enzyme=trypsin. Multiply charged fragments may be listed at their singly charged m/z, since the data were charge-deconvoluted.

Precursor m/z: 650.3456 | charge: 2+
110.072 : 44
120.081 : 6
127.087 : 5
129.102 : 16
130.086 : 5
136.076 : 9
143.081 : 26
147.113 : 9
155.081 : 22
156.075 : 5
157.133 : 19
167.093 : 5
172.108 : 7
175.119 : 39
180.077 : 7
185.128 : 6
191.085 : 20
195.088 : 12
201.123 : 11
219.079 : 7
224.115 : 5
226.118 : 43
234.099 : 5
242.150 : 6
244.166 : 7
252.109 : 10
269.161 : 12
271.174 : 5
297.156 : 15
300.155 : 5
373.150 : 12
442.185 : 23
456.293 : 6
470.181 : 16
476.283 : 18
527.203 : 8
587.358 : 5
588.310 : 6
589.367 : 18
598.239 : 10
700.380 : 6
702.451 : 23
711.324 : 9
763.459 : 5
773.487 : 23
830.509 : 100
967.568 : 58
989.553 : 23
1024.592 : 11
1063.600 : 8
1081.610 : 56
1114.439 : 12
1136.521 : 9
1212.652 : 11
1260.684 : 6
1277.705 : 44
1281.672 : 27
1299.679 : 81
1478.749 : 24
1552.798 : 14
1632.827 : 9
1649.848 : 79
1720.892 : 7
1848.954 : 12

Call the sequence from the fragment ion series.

The precursor is at m/z 650.3456, its charge is 2+, and its neutral mass is 1298.677 Da.

y series, reading in from the C-terminus, initial value water plus a proton (19.018):
y1 175.119: +156.101 = R
y(n) 476.283: +301.164 = residues not identified by this step
y(n) 589.367: +113.084 = L/I
y(n) 702.451: +113.084 = L/I
y(n) 773.487: +71.036 = A
y(n) 830.509: +57.022 = G
y(n) 967.568: +137.059 = H
y(n) 1024.592: +57.024 = G
y(n) 1081.610: +57.018 = G
y(n) 1212.652: +131.042 = M
Gap between the last y ion and the whole peptide (MH+): 87.03 = S

For the b series, read from the N-terminus and start from a proton (1.007):
b2 219.079: +218.072 = possibly A + M(+15.99), or M + S
b(n) 470.181: +251.102 = possibly H + N
b(n) 527.203: +57.022 = G
b(n) 598.239: +71.036 = A
b(n) 711.324: +113.085 = L/I

These singly charged ions give only part of the sequence: SMGGHGALL{301.164}R. Mass does not tell L from I, so L stands for either.

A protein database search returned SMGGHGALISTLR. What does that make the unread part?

The gap of 301.164 is STL, calculated 301.164.
Peptide mass: 1298.677 Da (calculated).

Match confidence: confident, 99%
Marked peaks: y8 (830.51), prec (1299.68), y9 (967.57), y11 (1081.61), imm(H) (110.07), y1 (175.12), y7 (773.49), a5 (442.19), y6 (702.45), a2 (191.09), AL-CO internal (157.13), y4 (476.28), y5 (589.37), b5 (470.18), GH internal (195.09), IS internal (201.12), y12 (1212.65), y10 (1024.59), b7 (598.24), GGH internal (252.11), b8 (711.32), y11-H2O (1063.60), b6 (527.20), b2 (219.08), AL internal (185.13), GAL internal (242.15), y2-NH3 (271.17), GH-CO internal (167.09)